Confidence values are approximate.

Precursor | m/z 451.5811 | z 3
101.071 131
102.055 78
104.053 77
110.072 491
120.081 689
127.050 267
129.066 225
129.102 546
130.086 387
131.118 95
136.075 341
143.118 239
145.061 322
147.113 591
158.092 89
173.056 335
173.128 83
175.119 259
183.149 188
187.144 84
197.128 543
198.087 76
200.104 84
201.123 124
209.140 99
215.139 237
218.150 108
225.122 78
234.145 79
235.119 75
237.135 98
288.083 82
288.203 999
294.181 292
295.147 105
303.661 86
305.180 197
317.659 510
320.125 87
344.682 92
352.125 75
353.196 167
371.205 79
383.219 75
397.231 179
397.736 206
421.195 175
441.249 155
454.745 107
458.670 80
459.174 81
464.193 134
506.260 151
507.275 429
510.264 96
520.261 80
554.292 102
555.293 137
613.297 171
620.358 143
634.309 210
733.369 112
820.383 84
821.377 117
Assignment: PWHVNVITTSAK - 99%
Elemental formula: C62H97N17O17
Calculated monoisotopic mass: 1351.7248 Da
Matched intensity: 32%
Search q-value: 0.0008
Precursor neutral mass: 1351.721 Da
Ions assigned: 110.07 (Imm-H) | 129.10 (y1-H2O) | 130.09 (y1-NH3) | 147.11 (y1) | 201.12 (y2-NH3) | 218.15 (y2) | 305.18 (y3) | 317.66 (b5²⁺) | 421.20 (b3) | 507.28 (y5) | 520.26 (b4) | 620.36 (y6) | 634.31 (b5) | 733.37 (b6)

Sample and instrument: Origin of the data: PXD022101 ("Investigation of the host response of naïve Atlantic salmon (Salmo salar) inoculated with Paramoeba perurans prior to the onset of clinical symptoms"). Species: Salmo salar. Sample conditions: material: blood serum. For digestion, trypsin was used. For these measurements the instrument was Q Exactive and fragmentation was done by HCD.